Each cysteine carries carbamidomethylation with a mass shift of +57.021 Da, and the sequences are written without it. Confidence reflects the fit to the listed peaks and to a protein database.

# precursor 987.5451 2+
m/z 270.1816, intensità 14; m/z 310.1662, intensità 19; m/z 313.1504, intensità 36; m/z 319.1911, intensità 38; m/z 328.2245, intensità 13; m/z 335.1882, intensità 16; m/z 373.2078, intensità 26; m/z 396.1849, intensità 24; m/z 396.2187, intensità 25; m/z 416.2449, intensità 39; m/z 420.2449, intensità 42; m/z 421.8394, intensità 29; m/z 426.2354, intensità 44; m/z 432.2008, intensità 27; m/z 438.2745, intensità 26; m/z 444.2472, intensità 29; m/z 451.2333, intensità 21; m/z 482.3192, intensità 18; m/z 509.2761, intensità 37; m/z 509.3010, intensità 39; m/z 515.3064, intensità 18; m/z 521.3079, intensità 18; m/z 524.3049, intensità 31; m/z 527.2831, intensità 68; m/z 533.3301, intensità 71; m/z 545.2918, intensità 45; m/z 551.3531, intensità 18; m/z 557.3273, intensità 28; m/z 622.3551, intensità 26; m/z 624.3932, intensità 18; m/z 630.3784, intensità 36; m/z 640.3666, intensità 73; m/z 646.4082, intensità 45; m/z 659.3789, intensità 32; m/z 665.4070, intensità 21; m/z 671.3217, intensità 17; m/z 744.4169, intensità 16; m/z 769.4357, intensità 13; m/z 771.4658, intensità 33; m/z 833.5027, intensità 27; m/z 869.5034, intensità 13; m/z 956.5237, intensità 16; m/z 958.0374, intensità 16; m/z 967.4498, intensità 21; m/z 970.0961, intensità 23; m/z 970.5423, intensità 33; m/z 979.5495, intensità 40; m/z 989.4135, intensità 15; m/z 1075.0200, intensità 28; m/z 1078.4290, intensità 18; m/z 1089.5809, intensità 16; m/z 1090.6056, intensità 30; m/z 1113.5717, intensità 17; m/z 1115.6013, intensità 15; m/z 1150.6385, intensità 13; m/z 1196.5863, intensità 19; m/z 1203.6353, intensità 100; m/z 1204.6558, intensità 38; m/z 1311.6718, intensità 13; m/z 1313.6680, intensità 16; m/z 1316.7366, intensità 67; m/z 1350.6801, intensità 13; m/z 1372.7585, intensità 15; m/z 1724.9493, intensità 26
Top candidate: LTTGATLINEQWLLTTAK (prob. 99%)
Chemical formula: C89H148N22O28
Share of listed intensity explained: 37%
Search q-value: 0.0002
Peptide ends: one end was not made by the enzyme
Order not fixed by the main ion series: L1-G4, E10-W12, T15-K18
Peak annotations:
internal TLI	328.22
b4	373.21
y4	420.24
b5-18	426.24
b5	444.25
b6-18	527.28
y5	533.33
b6	545.29
b7-18	640.37
y6	646.41
b8	771.47
y9	1089.58
y10	1203.64
b12-17	1311.67
y11	1316.74

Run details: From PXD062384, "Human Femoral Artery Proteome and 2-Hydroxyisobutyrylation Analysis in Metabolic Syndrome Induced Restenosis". Biological source: Homo sapiens. Protein cleavage by trypsin. Measured on timsTOF Pro. Where isotope peaks gave a fragment's charge, it was converted to its singly charged m/z.